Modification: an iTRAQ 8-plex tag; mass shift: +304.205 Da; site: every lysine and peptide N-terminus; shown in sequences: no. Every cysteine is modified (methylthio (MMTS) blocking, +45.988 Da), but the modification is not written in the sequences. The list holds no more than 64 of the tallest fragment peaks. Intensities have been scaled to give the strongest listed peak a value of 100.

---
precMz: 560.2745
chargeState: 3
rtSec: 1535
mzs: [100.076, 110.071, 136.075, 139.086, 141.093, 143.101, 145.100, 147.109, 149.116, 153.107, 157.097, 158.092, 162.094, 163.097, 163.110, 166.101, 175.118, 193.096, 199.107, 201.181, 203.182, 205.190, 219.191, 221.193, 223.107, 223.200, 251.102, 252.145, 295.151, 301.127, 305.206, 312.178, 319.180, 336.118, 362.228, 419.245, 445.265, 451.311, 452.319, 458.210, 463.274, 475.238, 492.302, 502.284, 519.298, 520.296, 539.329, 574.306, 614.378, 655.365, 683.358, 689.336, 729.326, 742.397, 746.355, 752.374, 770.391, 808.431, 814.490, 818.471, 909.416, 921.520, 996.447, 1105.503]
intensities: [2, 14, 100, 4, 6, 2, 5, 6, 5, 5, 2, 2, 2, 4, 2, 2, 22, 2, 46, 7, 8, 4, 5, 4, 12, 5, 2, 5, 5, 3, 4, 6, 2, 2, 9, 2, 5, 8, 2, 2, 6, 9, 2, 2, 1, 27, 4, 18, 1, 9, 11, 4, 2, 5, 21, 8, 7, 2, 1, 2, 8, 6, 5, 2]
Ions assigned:
y1 +R: 175.12
y2 +H: 312.18
y3 +Y: 475.24
y4 +V: 574.31
y5 +D: 689.34
y6 +G: 746.36
y7 +Y: 909.42
y8 +S: 996.45
b1 +G: 362.23
b2 +T: 463.27
b3 +G: 520.30
b4 +Y: 683.36
b5 +S: 770.39
b8 +YGD: 1105.50
y1-NH3: 158.09
y2-NH3: 295.15
y3-NH3: 458.21
y6-NH3: 729.33
b2-H2O: 445.27
b3-H2O: 502.28
b5-H2O: 752.37
a3: 492.30
a4: 655.37
a5: 742.40
int YS-CO: 223.11
int YS: 251.10
int YH: 301.13
int YGD: 336.12
immonium H: 110.07
immonium Y: 136.08
Possible sequences: {"GTGYSYGDVYHR": "almost certain"}
PTMs: only the fixed ones
Calculated monoisotopic mass: 1677.8054 Da
Error: -2.2 ppm
Bond coverage: 11 of 11
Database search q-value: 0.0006
Observed mass: 1677.802 Da
Order not fixed by the main ion series: none

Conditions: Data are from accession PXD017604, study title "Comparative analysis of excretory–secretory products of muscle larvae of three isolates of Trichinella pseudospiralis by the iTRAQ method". The sample under study is from Trichinella pseudospiralis. Recorded for this sample: material: excretory-secretory products of muscle larvae; time: muscle larva stage; isolates mixed: USA, Australia, Russia (2 channels each). The digestion used trypsin. Run on Q Exactive.